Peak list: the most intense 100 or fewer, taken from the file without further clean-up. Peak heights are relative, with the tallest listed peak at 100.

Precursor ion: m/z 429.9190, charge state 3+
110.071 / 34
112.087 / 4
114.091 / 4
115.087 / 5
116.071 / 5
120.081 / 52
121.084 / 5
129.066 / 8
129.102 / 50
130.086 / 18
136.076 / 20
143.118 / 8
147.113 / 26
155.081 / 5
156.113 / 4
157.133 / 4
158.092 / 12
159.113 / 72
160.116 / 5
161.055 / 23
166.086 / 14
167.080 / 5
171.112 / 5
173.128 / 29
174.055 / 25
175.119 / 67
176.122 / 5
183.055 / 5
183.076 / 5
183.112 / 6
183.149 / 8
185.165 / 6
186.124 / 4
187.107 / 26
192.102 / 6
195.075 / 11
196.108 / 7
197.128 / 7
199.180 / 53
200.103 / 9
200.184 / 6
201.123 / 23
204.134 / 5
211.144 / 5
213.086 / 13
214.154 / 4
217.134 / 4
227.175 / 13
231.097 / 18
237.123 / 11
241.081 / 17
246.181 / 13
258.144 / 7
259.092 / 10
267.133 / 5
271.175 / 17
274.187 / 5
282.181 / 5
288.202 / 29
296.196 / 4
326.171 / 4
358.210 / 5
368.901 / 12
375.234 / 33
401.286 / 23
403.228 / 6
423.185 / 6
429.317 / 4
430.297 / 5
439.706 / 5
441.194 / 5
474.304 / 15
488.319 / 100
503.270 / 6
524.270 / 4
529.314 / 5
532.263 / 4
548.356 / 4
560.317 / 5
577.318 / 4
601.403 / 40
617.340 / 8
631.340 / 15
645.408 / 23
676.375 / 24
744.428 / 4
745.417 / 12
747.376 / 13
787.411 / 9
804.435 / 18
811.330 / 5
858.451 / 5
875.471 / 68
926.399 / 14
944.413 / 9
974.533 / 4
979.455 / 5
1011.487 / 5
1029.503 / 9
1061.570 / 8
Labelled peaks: 875.471 (y7), 199.180 (a2), 120.081 (immonium F), 129.102 (y1-H2O), 187.107 (y3++), 147.113 (y1), 676.375 (y5), 804.435 (y6), 130.086 (y1-NH3), 227.175 (b2), 787.411 (y6-NH3), 1061.570 (y9), 258.144 (y2-H2O), 200.184 (a2 M+1), 503.270 (internal-AQFR), 121.084 (immonium F M+1), 858.451 (y7-NH3), 529.314 (y4), 974.533 (y8), 296.196 (b3-H2O), 112.087 (immonium R-NH3)
Candidates, best first:
* ILSVAQFRPEK	99%
Mods: none
Formula: C59H98N16O16
Calculated mass: 1286.7347 Da
Precursor mass error: +0.4 ppm
Explained intensity: 28%
Cleavages seen: 8 of 10
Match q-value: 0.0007
Precursor neutral mass: 1286.735 Da
Order taken from the database: P9-E10

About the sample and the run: The study's record names Spodoptera frugiperda and Trichoplusia ni. Experimental condition: strain: Sf21; material: cells; extract: tryptic peptides, high pH reversed-phase prefractionated; method: MaxQuant Andromeda peak list, HCD FTMS. For digestion, trypsin was used. The peak lists were processed by MaxQuant, which moves fragments of known charge to their 1+ m/z.